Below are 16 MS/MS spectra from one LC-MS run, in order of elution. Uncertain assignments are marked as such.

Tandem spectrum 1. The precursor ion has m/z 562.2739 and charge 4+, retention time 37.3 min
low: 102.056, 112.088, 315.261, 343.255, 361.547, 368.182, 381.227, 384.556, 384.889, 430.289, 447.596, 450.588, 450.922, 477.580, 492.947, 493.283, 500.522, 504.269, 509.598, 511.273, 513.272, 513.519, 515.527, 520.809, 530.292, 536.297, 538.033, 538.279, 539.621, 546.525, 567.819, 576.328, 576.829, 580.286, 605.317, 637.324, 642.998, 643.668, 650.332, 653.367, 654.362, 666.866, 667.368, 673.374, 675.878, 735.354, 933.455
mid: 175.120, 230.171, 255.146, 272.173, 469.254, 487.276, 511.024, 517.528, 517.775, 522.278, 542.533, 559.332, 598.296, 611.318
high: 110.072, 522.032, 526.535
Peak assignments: 175.12 y(1)+; 272.17 y(2)+; 343.26 b(1)+; 430.29 b(2)+; 559.33 b(3)+; 673.37 b(4)+; 361.55 b(7)+++; 255.15 y(2)-NH3+; 469.25 y(4)-CH4SO+; 598.30 y(5)-CH4SO+; 735.35 y(6)-CH4SO+; 933.46 y(8)-CH4SO+; 576.33 b(8)-H3PO4++; 315.26 a(1)+; 102.06 immonium E; 110.07 immonium H; 112.09 immonium R-NH3; 230.17 whole tag
Peptide matches:
1. [TMT6plex]-ISENPRRS[Phospho]PTHEM[Oxidation]NPR [95%]
2. [TMT6plex]-ISENPRRSPT[Phospho]HEM[Oxidation]NPR [5%]
The peaks do not settle the modification site.
Elemental formula: C86[13C]4H150N30[15N]O32PS; Monoisotopic mass: 2245.0626 Da; Species: Mus musculus; Observed mass: 2245.066 Da; Residues the ladder does not order: P5-R7, S8-N14

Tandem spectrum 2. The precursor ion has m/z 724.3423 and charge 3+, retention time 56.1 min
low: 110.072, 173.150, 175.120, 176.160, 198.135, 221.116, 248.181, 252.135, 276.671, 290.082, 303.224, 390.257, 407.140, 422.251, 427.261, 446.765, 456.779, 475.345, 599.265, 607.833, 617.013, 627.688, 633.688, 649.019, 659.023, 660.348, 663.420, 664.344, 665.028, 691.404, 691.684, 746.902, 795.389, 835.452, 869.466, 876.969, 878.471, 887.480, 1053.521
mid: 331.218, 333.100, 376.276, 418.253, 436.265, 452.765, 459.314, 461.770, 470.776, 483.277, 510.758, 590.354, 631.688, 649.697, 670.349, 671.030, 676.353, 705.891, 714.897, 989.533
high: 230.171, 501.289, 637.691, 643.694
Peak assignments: 376.28 y(1)+; 1053.52 y(8)+; 331.22 b(1)+; 418.25 b(2)+; 599.27 b(3)+; 795.39 b(5)+; 459.31 y(2)-CH4SO+; 590.35 y(3)-CH4SO+; 691.40 y(4)-CH4SO+; 835.45 y(6)-CH4SO+; 989.53 y(8)-CH4SO+; 501.29 b(3)-H3PO4+; 427.26 b(6)-H3PO4++; 510.76 b(7)-H3PO4++; 303.22 a(1)+; 390.26 a(2)+; 691.68 precursor-H3PO4+++; 230.17 whole tag
Peptide matches:
1. [TMT6plex]-TST[Phospho]PVRS[Phospho]PGGSTMM[Oxidation]K[TMT6plex] [50%]
2. [TMT6plex]-TST[Phospho]PVRS[Phospho]PGGSTM[Oxidation]MK[TMT6plex] [40%]
The peaks do not settle the modification site.
Species: Mus musculus; Observed mass: 2170.005 Da

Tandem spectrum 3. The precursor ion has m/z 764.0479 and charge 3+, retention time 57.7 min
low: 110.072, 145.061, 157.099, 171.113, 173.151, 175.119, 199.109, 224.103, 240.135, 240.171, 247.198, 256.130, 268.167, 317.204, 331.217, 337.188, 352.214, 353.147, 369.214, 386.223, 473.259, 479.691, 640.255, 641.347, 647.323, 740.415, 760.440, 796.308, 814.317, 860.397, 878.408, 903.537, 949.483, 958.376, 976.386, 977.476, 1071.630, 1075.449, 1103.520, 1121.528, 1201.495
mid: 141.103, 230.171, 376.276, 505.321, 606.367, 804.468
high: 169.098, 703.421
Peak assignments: 376.28 y(1)+; 505.32 y(2)+; 606.37 y(3)+; 703.42 y(4)+; 352.21 y(4)++; 804.47 y(5)+; 903.54 y(6)+; 1071.63 y(8)+; 317.20 b(1)+; 976.39 b(8)+; 1075.45 b(9)+; 386.22 b(2)-H3PO4+; 473.26 b(3)-H3PO4+; 640.26 b(4)-H2O+; 647.32 b(5)-H3PO4+; 814.32 b(6)-H2O+; 878.41 b(8)-H3PO4+; 958.38 b(8)-H2O+; 977.48 b(9)-H3PO4+; 1121.53 b(11)-H3PO4+; 1201.50 b(11)-H2O+; 141.10 internal PA-CO; 145.06 internal SG; 157.10 internal GV; 169.10 internal PA; 171.11 internal AV; 199.11 internal TP; 256.13 internal SPA; 268.17 internal PAV; 369.21 internal PAVT; 230.17 whole tag
Peptide matches:
1. [TMT6plex]-SS[Phospho]SSSSSGVGSPAVTPTEK[TMT6plex] [65%]
2. [TMT6plex]-SSS[Phospho]SSSSGVGSPAVTPTEK[TMT6plex] [20%]
3. [TMT6plex]-SSSS[Phospho]SSSGVGSPAVTPTEK[TMT6plex] [10%]
The peaks do not settle the modification site.
Species: Mus musculus; Observed mass: 2289.122 Da

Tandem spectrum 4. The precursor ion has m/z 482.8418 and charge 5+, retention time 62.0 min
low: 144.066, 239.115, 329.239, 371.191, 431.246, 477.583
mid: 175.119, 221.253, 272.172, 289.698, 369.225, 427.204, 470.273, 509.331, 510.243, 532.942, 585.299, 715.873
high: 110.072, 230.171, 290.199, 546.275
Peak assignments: 175.12 y(1)+; 272.17 y(2)+; 369.23 y(3)+; 470.27 y(4)+; 585.30 y(5)+; 431.25 b(3)+; 546.28 b(4)+; 510.24 b(13)+++; 427.20 b(7)-H3PO4++; 715.87 b(13)-H3PO4++; 239.12 internal TH; 110.07 immonium H; 230.17 whole tag
Peptide matches:
1. [TMT6plex]-SGGDTHS[Phospho]PPRGLGPSIDTPPR [70%]
2. [TMT6plex]-SGGDT[Phospho]HSPPRGLGPSIDTPPR [15%]
The peaks do not settle the modification site.
Species: Mus musculus; Observed mass: 2409.173 Da

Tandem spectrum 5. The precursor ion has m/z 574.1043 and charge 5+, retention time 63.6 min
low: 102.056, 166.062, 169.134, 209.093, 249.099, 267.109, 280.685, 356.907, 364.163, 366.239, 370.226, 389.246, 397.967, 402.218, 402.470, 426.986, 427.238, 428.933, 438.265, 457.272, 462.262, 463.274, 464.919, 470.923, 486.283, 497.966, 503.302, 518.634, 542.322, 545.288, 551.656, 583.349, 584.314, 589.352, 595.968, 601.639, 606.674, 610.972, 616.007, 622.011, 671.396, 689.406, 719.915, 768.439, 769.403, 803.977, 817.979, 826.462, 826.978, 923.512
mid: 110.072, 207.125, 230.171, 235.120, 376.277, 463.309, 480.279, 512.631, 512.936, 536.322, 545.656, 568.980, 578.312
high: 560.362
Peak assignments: 376.28 y(1)+; 463.31 y(2)+; 560.36 y(3)+; 280.69 y(3)++; 689.41 y(4)+; 826.46 y(5)+; 923.51 y(6)+; 462.26 y(6)++; 470.92 b(8)+++; 610.97 b(12)+++; 671.40 y(4)-H2O+; 370.23 b(5)-H3PO4++; 364.16 internal PHE; 102.06 immonium E; 110.07 immonium H; 230.17 whole tag
Peptide matches:
1. [TMT6plex]-VRANS[Phospho]K[TMT6plex]SEGS[Phospho]PVLPHEPSK[TMT6plex] [65%]
2. [TMT6plex]-VRANS[Phospho]K[TMT6plex]S[Phospho]EGSPVLPHEPSK[TMT6plex] [20%]
3. [TMT6plex]-VRANSK[TMT6plex]S[Phospho]EGS[Phospho]PVLPHEPSK[TMT6plex] [15%]
The peaks do not settle the modification site.
Species: Mus musculus; Observed mass: 2865.485 Da

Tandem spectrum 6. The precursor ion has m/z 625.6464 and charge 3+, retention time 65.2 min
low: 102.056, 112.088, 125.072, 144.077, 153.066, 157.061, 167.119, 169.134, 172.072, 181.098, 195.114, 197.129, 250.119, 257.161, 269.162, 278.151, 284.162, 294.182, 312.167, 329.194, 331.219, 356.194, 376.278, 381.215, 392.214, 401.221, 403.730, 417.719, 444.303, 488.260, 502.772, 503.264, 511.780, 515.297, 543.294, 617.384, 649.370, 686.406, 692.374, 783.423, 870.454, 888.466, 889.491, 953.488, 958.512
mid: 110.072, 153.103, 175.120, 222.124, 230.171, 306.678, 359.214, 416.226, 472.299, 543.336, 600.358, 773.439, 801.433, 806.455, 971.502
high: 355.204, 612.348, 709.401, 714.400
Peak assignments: 175.12 y(1)+; 329.19 y(3)+; 416.23 y(4)+; 515.30 y(5)+; 612.35 y(6)+; 306.68 y(6)++; 709.40 y(7)+; 355.20 y(7)++; 806.46 y(8)+; 403.73 y(8)++; 359.21 b(1)+; 472.30 b(2)+; 543.34 b(3)+; 600.36 b(4)+; 714.40 b(5)+; 801.43 b(6)+; 888.47 b(7)+; 312.17 y(3)-NH3+; 692.37 y(7)-NH3+; 889.49 y(9)-H3PO4+; 783.42 b(6)-H2O+; 870.45 b(7)-H2O+; 971.50 b(8)-H3PO4+; 331.22 a(1)+; 444.30 a(2)+; 686.41 a(5)+; 773.44 a(6)+; 144.08 internal GN-CO; 167.12 internal PP-CO; 169.13 internal PV-CO; 172.07 internal GN; 195.11 internal PP; 197.13 internal PV; 284.16 internal PVS; 294.18 internal PPV; 356.19 internal LAGN; 381.22 internal PPVS; 102.06 immonium E; 112.09 immonium R-NH3; 230.17 whole tag
Peptide matches:
1. [TMT6plex]-ELAGNSST[Phospho]PPPVSPGR [98%]
Elemental formula: C74[13C]4H129N21[15N]O29P; Monoisotopic mass: 1873.9138 Da; Species: Mus musculus; Observed mass: 1873.917 Da; Residues the ladder does not order: P14-G15

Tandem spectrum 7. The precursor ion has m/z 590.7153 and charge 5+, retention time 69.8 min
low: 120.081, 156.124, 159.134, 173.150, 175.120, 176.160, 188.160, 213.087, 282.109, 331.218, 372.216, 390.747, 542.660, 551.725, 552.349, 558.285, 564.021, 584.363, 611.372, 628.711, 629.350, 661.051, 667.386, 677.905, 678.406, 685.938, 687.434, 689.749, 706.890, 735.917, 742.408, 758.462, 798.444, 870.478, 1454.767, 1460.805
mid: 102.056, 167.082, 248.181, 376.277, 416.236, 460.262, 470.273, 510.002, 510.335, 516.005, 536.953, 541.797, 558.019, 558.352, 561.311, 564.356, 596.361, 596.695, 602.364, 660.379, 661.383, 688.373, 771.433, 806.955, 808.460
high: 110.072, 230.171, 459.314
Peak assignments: 376.28 y(1)+; 459.31 y(4)++; 516.01 y(8)+++; 331.22 b(1)+; 460.26 b(2)+; 688.37 b(4)+; 870.48 b(6)-H3PO4+; 561.31 a(3)+; 660.38 a(4)+; 102.06 immonium E; 230.17 whole tag
Peptide matches:
1. [TMT6plex]-TEEVLS[Phospho]PDGS[Phospho]PSK[TMT6plex]SPSK[TMT6plex]K[TMT6plex] [40%]
2. [TMT6plex]-TEEVLS[Phospho]PDGSPSK[TMT6plex]S[Phospho]PSK[TMT6plex]K[TMT6plex] [30%]
3. [TMT6plex]-TEEVLS[Phospho]PDGSPS[Phospho]K[TMT6plex]SPSK[TMT6plex]K[TMT6plex] [10%]
4. [TMT6plex]-TEEVLSPDGS[Phospho]PSK[TMT6plex]S[Phospho]PSK[TMT6plex]K[TMT6plex] [5%]
The peaks do not settle the modification site.
Species: Mus musculus; Observed mass: 2948.540 Da

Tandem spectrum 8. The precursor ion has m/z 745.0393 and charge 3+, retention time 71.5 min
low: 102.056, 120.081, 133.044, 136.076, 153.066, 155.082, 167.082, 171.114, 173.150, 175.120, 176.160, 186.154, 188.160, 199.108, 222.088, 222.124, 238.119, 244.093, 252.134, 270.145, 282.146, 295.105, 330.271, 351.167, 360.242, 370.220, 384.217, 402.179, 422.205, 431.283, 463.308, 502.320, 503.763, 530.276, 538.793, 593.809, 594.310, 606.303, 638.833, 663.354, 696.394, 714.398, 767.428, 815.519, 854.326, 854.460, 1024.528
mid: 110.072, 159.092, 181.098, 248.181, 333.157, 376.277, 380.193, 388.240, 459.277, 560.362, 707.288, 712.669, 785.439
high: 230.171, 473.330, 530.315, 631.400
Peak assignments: 376.28 y(1)+; 473.33 y(2)+; 560.36 y(3)+; 631.40 y(4)+; 815.52 y(6)+; 388.24 b(2)+; 459.28 b(3)+; 530.32 b(4)+; 714.40 b(6)+; 785.44 b(7)+; 696.39 b(6)-H2O+; 767.43 b(7)-H2O+; 854.46 b(8)-H3PO4+; 360.24 a(2)+; 431.28 a(3)+; 502.32 a(4)+; 171.11 internal PT-CO; 181.10 internal PT-H2O; 199.11 internal PT; 252.13 internal PTA-H2O; 270.15 internal PTA; 230.17 whole tag
Peptide matches:
1. [TMT6plex]-SAAAPSAS[Phospho]ST[Phospho]PTAIASPK[TMT6plex] [35%]
2. [TMT6plex]-SAAAPSASS[Phospho]T[Phospho]PTAIASPK[TMT6plex] [30%]
3. [TMT6plex]-SAAAPSASST[Phospho]PT[Phospho]AIASPK[TMT6plex] [15%]
4. [TMT6plex]-SAAAPSAS[Phospho]STPT[Phospho]AIASPK[TMT6plex] [5%]
The peaks do not settle the modification site.
Species: Mus musculus; Observed mass: 2232.096 Da

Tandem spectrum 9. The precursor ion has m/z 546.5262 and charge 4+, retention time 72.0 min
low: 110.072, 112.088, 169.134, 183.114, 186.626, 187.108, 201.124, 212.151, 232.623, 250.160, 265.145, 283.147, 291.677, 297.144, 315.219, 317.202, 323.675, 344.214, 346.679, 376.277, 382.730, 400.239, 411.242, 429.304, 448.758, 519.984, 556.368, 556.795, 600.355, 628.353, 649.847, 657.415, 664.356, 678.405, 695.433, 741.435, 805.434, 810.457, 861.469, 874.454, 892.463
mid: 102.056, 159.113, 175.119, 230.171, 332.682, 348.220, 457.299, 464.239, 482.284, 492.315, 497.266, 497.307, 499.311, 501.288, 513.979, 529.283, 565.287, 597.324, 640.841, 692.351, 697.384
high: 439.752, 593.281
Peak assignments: 175.12 y(1)+; 499.31 y(4)+; 250.16 y(4)++; 695.43 y(6)+; 348.22 y(6)++; 317.20 b(1)+; 464.24 b(2)+; 593.28 b(3)+; 692.35 b(4)+; 805.43 b(5)+; 892.46 b(6)+; 482.28 y(4)-NH3+; 678.41 y(6)-NH3+; 382.73 y(7)-H3PO4++; 411.24 y(8)-H3PO4++; 439.75 y(9)-H3PO4++; 497.27 y(10)-H3PO4++; 597.32 y(12)-H3PO4++; 640.84 y(13)-H3PO4++; 697.38 y(14)-H3PO4++; 400.24 b(2)-CH4SO+; 529.28 b(3)-CH4SO+; 628.35 b(4)-CH4SO+; 741.44 b(5)-CH4SO+; 874.45 b(6)-H2O+; 565.29 a(3)+; 664.36 a(4)+; 159.11 internal SV-CO; 183.11 internal LS-H2O; 187.11 internal SV; 201.12 internal LS; 102.06 immonium E; 112.09 immonium R-NH3; 230.17 whole tag
Peptide matches:
1. [TMT6plex]-SM[Oxidation]EVLSVTDGGS[Phospho]PVPARR [99%]
Elemental formula: C85[13C]4H153N25[15N]O33PS; Monoisotopic mass: 2182.0656 Da; Species: Mus musculus; Observed mass: 2182.076 Da; Residues the ladder does not order: V7-S12, P13-V14, P15-R17

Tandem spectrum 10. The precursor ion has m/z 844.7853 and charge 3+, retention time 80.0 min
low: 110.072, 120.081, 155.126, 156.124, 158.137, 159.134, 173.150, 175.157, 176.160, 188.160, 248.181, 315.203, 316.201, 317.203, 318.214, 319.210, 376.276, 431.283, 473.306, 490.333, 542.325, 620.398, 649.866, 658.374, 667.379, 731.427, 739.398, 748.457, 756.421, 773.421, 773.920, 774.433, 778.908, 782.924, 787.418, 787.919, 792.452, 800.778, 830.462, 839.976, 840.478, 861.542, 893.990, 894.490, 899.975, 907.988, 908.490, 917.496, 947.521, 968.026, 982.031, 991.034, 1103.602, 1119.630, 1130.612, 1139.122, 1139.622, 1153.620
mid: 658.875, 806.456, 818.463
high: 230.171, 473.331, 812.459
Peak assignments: 376.28 y(1)+; 473.33 y(2)+; 620.40 y(3)+; 748.46 y(4)+; 861.54 y(5)+; 1119.63 y(7)+; 839.98 y(10)++; 317.20 b(1)+; 473.31 b(2)+; 731.43 y(4)-NH3+; 542.33 b(3)-H3PO4+; 756.42 b(5)-H3PO4+; 658.37 b(8)-H3PO4++; 787.42 b(10)-H3PO4++; 907.99 b(12)-H3PO4++; 120.08 immonium F; 230.17 whole tag; 658.88 b(8)-H3PO4++ M+1; 787.92 b(10)-H3PO4++ M+1
Peptide matches:
1. [TMT6plex]-SRS[Phospho]VDK[TMT6plex]SDEELQFPK[TMT6plex] [80%]
2. [TMT6plex]-SRSVDK[TMT6plex]S[Phospho]DEELQFPK[TMT6plex] [15%]
The peaks do not settle the modification site.
Species: Mus musculus; Observed mass: 2531.334 Da

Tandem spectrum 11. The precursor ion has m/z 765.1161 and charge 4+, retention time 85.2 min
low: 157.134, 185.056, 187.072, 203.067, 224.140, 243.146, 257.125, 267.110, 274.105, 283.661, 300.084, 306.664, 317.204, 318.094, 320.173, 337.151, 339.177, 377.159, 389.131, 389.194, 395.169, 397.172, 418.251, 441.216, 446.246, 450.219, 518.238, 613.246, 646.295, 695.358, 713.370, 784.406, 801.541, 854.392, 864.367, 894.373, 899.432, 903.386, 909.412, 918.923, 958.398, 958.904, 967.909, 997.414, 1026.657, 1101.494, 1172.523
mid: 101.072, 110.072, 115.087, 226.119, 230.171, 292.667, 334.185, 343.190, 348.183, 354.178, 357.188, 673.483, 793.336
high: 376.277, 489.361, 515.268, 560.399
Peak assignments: 376.28 y(1)+; 489.36 y(2)+; 560.40 y(3)+; 673.48 y(4)+; 801.54 y(5)+; 1026.66 y(7)+; 317.20 b(1)+; 446.25 b(2)+; 613.25 b(3)+; 997.41 b(7)+; 515.27 b(3)-H3PO4+; 713.37 b(5)-H3PO4+; 793.34 b(5)-H2O+; 784.41 b(6)-H3PO4+; 864.37 b(6)-H2O+; 899.43 b(7)-H3PO4+; 1101.49 b(9)-H3PO4+; 1172.52 b(10)-H3PO4+; 903.39 b(15)-H3PO4++; 418.25 a(2)+; 185.06 internal DS-H2O; 187.07 internal AD; 203.07 internal DS; 226.12 internal QP; 257.13 internal QQ; 267.11 internal HE; 274.11 internal ADS; 300.08 internal DSD-H2O; 318.09 internal DSD; 354.18 internal QPQ; 377.16 internal HEQ-H2O; 389.13 internal ADSD; 395.17 internal HEQ; 101.07 immonium Q; 110.07 immonium H; 230.17 whole tag
Peptide matches:
1. [TMT6plex]-SES[Phospho]PTADSDASS[Phospho]LHEQPQQIAIK[TMT6plex] [50%]
2. [TMT6plex]-SES[Phospho]PTADSDAS[Phospho]SLHEQPQQIAIK[TMT6plex] [45%]
The peaks do not settle the modification site.
Species: Mus musculus; Observed mass: 3056.435 Da

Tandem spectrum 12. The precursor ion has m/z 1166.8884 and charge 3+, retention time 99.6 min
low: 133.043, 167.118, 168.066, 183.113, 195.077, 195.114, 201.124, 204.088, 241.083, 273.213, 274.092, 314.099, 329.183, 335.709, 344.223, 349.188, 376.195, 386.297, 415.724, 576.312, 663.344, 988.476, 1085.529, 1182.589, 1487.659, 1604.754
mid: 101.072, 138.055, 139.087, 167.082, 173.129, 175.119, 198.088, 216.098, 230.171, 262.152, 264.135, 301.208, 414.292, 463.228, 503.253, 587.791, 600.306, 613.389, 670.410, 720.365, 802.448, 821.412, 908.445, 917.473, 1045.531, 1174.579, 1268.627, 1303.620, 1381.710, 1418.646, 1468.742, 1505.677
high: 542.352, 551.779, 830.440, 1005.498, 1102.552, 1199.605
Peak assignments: 175.12 y(1)+; 262.15 y(2)+; 376.20 y(3)+; 463.23 y(4)+; 576.31 y(5)+; 663.34 y(6)+; 720.37 y(7)+; 821.41 y(8)+; 908.45 y(9)+; 1005.50 y(10)+; 503.25 y(10)++; 1102.55 y(11)+; 551.78 y(11)++; 1199.61 y(12)+; 600.31 y(12)++; 301.21 b(1)+; 414.29 b(2)+; 542.35 b(3)+; 613.39 b(4)+; 670.41 b(5)+; 830.44 b(6)+; 917.47 b(7)+; 1045.53 b(8)+; 1174.58 b(9)+; 1303.62 b(10)+; 1418.65 b(11)+; 1505.68 b(12)+; 1604.75 b(13)+; 988.48 y(10)-NH3+; 1085.53 y(11)-NH3+; 1182.59 y(12)-NH3+; 1268.63 y(13)-H3PO4+; 1381.71 y(14)-H3PO4+; 1468.74 y(15)-H3PO4+; 1487.66 b(12)-H2O+; 273.21 a(1)+; 386.30 a(2)+; 802.45 a(6)+; 167.12 internal PP-CO; 173.13 internal SL-CO; 183.11 internal SL-H2O; 195.11 internal PP; 198.09 internal SQ-H2O; 201.12 internal SL; 216.10 internal SQ; 329.18 internal SLQ; 101.07 immonium Q; 133.04 immonium C(cam); 230.17 whole tag
Peptide matches:
1. [TMT6plex]-AIQAGC[Carbamidomethyl]SQEEDSVSLQSLS[Phospho]PPPSTGSLSNSR [98%]
Elemental formula: C137[13C]4H234N40[15N]O58PS; Monoisotopic mass: 3497.6184 Da; Species: Mus musculus; Observed mass: 3497.643 Da; Residues the ladder does not order: S14-S19

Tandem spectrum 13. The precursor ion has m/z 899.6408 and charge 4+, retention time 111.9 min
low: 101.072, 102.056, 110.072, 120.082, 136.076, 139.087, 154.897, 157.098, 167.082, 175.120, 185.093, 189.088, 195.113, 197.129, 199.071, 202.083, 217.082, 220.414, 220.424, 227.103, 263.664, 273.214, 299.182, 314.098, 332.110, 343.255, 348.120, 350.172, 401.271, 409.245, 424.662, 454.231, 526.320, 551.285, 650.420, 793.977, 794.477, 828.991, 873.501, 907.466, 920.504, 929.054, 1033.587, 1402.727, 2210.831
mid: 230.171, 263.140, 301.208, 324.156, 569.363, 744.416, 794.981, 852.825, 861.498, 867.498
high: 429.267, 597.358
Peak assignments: 263.14 y(2)+; 350.17 y(3)+; 301.21 b(1)+; 429.27 b(2)+; 526.32 b(3)+; 597.36 b(4)+; 920.50 b(7)+; 1033.59 b(8)+; 273.21 a(1)+; 401.27 a(2)+; 569.36 a(4)+; 157.10 internal PS-CO; 167.08 internal PS-H2O; 185.09 internal PS; 189.09 internal SE-CO; 195.11 internal PP; 199.07 internal SE-H2O; 202.08 internal NS; 217.08 internal SE; 227.10 internal PE; 314.10 internal SED-H2O; 324.16 internal PPE; 332.11 internal SED; 454.23 internal PELN; 551.29 internal PPELN; 101.07 immonium Q; 102.06 immonium E; 120.08 immonium F; 136.08 immonium Y; 230.17 whole tag
Peptide matches:
1. [TMT6plex]-AQPAPPELNSESEDYS[Phospho]PSSSETVRS[Phospho]PNSPF [20%]
2. [TMT6plex]-AQPAPPELNS[Phospho]ESEDYSPSSSETVRS[Phospho]PNSPF [5%]
3. [TMT6plex]-AQPAPPELNSESEDYSPSSS[Phospho]ETVRS[Phospho]PNSPF [5%]
The peaks do not settle the modification site.
Observed mass: 3594.534 Da

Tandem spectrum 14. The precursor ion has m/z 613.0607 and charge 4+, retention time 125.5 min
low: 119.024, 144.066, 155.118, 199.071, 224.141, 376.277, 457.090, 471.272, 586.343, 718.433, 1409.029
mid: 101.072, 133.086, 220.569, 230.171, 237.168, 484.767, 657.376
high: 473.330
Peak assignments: 376.28 y(1)+; 473.33 y(2)+; 237.17 y(2)++; 718.43 y(5)+; 586.34 b(3)+; 657.38 b(4)+; 101.07 immonium Q; 230.17 whole tag
Peptide matches:
1. [TMT6plex]-VEQALS[Phospho]EVASS[Phospho]LQSSAPK[TMT6plex] [40%]
2. [TMT6plex]-VEQALS[Phospho]EVAS[Phospho]SLQSSAPK[TMT6plex] [40%]
The peaks do not settle the modification site.
Observed mass: 2448.214 Da

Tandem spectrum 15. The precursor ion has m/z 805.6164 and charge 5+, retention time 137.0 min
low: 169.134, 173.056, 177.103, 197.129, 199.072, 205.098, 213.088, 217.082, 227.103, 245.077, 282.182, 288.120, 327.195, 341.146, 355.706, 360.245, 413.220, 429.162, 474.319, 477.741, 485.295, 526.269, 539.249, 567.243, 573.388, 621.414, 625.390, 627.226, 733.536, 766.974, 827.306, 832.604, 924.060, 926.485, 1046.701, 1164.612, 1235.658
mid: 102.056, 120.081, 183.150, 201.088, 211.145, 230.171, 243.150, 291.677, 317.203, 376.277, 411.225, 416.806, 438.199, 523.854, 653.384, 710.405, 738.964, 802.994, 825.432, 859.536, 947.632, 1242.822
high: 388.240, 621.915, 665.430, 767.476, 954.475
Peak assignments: 376.28 y(1)+; 733.54 y(2)+; 832.60 y(3)+; 416.81 y(3)++; 947.63 y(4)+; 474.32 y(4)++; 1046.70 y(5)+; 523.85 y(5)++; 573.39 y(6)++; 1242.82 y(7)+; 621.92 y(7)++; 665.43 y(8)++; 738.96 y(9)++; 767.48 y(10)++; 802.99 y(11)++; 859.54 y(12)++; 924.06 y(13)++; 317.20 b(1)+; 388.24 b(2)+; 485.30 b(3)+; 653.38 b(5)+; 710.41 b(6)+; 825.43 b(7)+; 954.48 b(8)+; 1164.61 b(10)+; 1235.66 b(11)+; 360.25 a(2)+; 625.39 a(5)+; 926.49 a(8)+; 169.13 internal PV-CO; 173.06 internal GD; 177.10 internal GF-CO; 183.15 internal PL-CO; 197.13 internal PV; 199.07 internal ES-H2O; 201.09 internal AE; 205.10 internal GF; 211.15 internal PL; 217.08 internal ES; 227.10 internal EP; 245.08 internal DE; 282.18 internal PLA; 288.12 internal SEA; 341.15 internal PAGD; 411.23 internal EPLA; 438.20 internal PPAGD; 567.24 internal PPAGDE; 102.06 immonium E; 120.08 immonium F; 230.17 whole tag
Peptide matches:
1. [TMT6plex]-SAPPAGDEPLAETES[Phospho]ESEAELAGFSPVVDVK[TMT6plex]K[TMT6plex] [35%]
2. [TMT6plex]-SAPPAGDEPLAETESES[Phospho]EAELAGFSPVVDVK[TMT6plex]K[TMT6plex] [35%]
3. [TMT6plex]-SAPPAGDEPLAET[Phospho]ESESEAELAGFSPVVDVK[TMT6plex]K[TMT6plex] [30%]
The peaks do not settle the modification site.
Species: Mus musculus; Observed mass: 4023.046 Da

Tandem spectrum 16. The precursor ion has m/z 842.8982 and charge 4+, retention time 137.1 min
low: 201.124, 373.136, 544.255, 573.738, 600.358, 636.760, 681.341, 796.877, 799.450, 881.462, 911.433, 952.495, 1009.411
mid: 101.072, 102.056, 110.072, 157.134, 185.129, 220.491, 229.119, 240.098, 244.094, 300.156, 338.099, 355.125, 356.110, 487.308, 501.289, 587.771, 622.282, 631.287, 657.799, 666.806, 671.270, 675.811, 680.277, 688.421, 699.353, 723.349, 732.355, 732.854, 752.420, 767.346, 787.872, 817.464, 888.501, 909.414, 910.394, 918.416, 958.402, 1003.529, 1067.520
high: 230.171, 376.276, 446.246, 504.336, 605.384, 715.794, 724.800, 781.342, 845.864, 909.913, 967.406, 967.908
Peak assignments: 376.28 y(1)+; 504.34 y(2)+; 605.38 y(3)+; 752.42 y(4)+; 881.46 y(5)+; 952.50 y(6)+; 1067.52 y(7)+; 446.25 b(2)+; 1009.41 b(7)+; 573.74 b(8)++; 724.80 b(12)++; 781.34 b(13)++; 845.86 b(14)++; 967.41 b(16)++; 487.31 y(2)-NH3+; 688.42 y(4)-CH4SO+; 817.46 y(5)-CH4SO+; 888.50 y(6)-CH4SO+; 1003.53 y(7)-CH4SO+; 699.35 b(5)-H3PO4+; 911.43 b(7)-H3PO4+; 636.76 b(10)-H2O++; 680.28 b(11)-H2O++; 675.81 b(12)-H3PO4++; 715.79 b(12)-H2O++; 732.36 b(13)-H3PO4++; 796.88 b(14)-H3PO4++; 918.42 b(16)-H3PO4++; 958.40 b(16)-H2O++; 157.13 internal AI-CO; 185.13 internal AI; 201.12 internal DL-CO; 229.12 internal DL; 244.09 internal QD; 300.16 internal DLA; 355.13 internal EQD-H2O; 373.14 internal EQD; 101.07 immonium Q; 102.06 immonium E; 110.07 immonium H; 230.17 whole tag; 732.85 b(13)-H3PO4++ M+1; 967.91 b(16)++ M+1
Peptide matches:
1. [TMT6plex]-SEPSS[Phospho]PDHGSSAIEQDLAALDAEM[Oxidation]TQK[TMT6plex] [65%]
2. [TMT6plex]-SEPS[Phospho]SPDHGSSAIEQDLAALDAEM[Oxidation]TQK[TMT6plex] [35%]
The peaks do not settle the modification site.
Observed mass: 3367.564 Da

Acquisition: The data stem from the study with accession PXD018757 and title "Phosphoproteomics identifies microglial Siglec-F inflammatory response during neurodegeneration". The origin of the sample is Mus musculus. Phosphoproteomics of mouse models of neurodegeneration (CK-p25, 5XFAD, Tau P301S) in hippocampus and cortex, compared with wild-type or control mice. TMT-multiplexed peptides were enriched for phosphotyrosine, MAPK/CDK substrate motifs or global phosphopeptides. Conditions of this sample: method: TMT labelled, phosphopeptide enrichment, LC-MS/MS. Proteins were cut into peptides with trypsin. Acquired with HCD fragmentation.